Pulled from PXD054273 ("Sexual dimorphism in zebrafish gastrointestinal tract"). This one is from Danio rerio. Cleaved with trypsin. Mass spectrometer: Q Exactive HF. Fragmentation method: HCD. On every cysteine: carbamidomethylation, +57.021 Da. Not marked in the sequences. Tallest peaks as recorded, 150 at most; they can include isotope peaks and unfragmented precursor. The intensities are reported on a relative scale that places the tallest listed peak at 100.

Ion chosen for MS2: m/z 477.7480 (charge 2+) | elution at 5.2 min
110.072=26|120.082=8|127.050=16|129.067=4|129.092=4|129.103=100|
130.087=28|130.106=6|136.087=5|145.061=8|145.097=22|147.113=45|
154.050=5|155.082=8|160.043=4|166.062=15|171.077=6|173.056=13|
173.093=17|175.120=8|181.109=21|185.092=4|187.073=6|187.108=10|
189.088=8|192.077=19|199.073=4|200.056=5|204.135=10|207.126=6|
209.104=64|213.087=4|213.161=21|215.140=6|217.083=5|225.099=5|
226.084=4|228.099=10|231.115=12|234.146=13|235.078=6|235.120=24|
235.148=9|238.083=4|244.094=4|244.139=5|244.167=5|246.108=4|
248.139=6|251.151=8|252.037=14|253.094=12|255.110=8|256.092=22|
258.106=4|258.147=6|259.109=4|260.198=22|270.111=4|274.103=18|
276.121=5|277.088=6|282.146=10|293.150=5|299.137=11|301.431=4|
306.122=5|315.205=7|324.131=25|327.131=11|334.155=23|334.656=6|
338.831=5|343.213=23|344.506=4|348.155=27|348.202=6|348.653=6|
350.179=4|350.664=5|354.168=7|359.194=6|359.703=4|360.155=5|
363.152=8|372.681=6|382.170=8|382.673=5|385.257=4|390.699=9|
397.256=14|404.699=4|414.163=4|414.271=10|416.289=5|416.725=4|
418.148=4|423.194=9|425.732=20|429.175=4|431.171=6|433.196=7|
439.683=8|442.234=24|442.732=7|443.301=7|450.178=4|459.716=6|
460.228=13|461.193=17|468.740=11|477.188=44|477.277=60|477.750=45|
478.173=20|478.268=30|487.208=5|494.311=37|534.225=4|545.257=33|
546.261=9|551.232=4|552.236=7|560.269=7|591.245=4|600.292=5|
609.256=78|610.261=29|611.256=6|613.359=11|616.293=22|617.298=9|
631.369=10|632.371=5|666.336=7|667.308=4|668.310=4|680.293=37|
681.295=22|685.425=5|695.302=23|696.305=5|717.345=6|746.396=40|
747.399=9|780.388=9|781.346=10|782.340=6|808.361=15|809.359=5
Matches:
1) AHDHPHIK: 99%
Explained intensity: 34%; Bonds covered: 7 of 7
Fragment ions: 147.113: y1, 260.198: y2, 397.256: y3, 494.311: y4, 631.369: y5, 746.396: y6, 442.234: y7++, 209.104: b2, 324.131: b3, 461.193: b4, 695.302: b6, 348.155: b6++, 404.699: b7++, 129.103: y1-H2O, 130.087: y1-NH3, 306.122: b3-H2O, 181.109: a2, 433.196: a4, 667.308: a6, 468.740: prec-H2O++, 477.750: prec++, 348.202: internal-PHI, 487.208: internal-HDHP, 110.072: imm. H, 130.106: y1-H2O isotope, 348.653: b6++ isotope, 442.732: y7++ isotope, 632.371: y5 isotope, 668.310: a6 isotope, 696.305: b6 isotope, 747.399: y6 isotope